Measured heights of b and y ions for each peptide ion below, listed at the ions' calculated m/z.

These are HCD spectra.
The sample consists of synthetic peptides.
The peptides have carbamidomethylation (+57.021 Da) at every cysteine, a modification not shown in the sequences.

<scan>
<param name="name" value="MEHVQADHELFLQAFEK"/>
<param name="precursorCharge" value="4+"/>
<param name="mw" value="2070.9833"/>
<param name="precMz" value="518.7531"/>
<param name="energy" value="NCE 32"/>
<peak_mz>147.1128 261.0904 276.1554 313.1418 359.8188 398.1493 423.2238 474.7032 483.2454 494.2609 539.2245 595.7666 622.3195 625.2762 631.3324 669.3008 696.3134 788.3937 789.8721 811.3403 825.3907 882.4720 906.4574 995.5560 1077.4418 1124.5986 1190.5259 1337.5942 1450.6783</peak_mz>
<rel>30 2 19 3 10 16 33 17 1 50 100 62 24 3 2 32 1 1 1 3 1 3 1 4 3 1 6 2 1</rel>
<assignment>"y1" "b2" "y2" "b5++" "b9+++" "b3" "y3" "b8++" "y12+++" "y4" "b9++" "b10++" "y5" "b5" "y10++" "b11++" "b6" "y13++" "b13++" "b7" "b14++" "y7" "y15++" "y8" "b9" "y9" "b10" "b11" "b12"</assignment>
</scan>

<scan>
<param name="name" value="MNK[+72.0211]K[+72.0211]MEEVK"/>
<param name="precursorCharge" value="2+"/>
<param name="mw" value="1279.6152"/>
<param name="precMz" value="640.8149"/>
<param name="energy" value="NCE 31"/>
<peak_mz>147.1128 246.0907 246.1812 318.1571 375.2238 446.2068 453.7066 504.2664 518.2732 575.2946 635.3069 646.3229 777.3633 835.4230 906.4059 1035.4485 1035.5391 1149.5820</peak_mz>
<rel>75 21 61 1 18 59 3 46 30 27 100 18 3 88 3 1 57 27</rel>
<assignment>"y1" "b2" "y2" "y5++" "y3" "b3" "b6++" "y4" "y7++" "y8++" "y5" "b4" "b5" "y6" "b6" "b7" "y7" "y8"</assignment>
</scan>

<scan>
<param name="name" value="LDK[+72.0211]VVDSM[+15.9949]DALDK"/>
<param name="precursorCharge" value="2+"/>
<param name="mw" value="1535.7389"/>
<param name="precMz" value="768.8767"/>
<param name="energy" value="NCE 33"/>
<peak_mz>147.1128 229.1183 262.1397 375.2238 415.2187 429.2344 446.2609 528.3028 561.2878 708.3232 795.3553 910.3823 1009.4507 1108.5190 1308.6351 1423.6621</peak_mz>
<rel>16 10 10 10 10 100 12 12 6 4 19 35 73 29 8 3</rel>
<assignment>"y1" "b2" "y2" "y3" "b7++" "b3" "y4" "b4" "y5" "y6" "y7" "y8" "y9" "y10" "y11" "y12"</assignment>
</scan>

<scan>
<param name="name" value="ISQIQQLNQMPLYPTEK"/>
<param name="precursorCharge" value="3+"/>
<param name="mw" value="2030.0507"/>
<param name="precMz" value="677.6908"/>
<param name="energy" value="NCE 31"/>
<peak_mz>147.1128 189.1052 201.1234 276.1554 329.1819 377.2031 424.2316 442.2660 474.2558 489.7519 570.3246 610.8026 637.3192 667.3447 698.3832 750.4033 795.4033 811.4672 847.4560 925.5101 978.4965 1053.5687 1106.5551 1184.6093 1220.5980 1394.7461</peak_mz>
<rel>8 1 12 6 28 7 20 16 75 1 13 1 19 1 14 6 1 8 100 4 9 7 4 1 2 1</rel>
<assignment>"y1" "y3++" "b2" "y2" "b3" "y3" "y7++" "b4" "y4" "y8++" "b5" "y10++" "y5" "y11++" "b6" "y6" "y13++" "b7" "y7" "b8" "y8" "b9" "y9" "b10" "y10" "b12"</assignment>
</scan>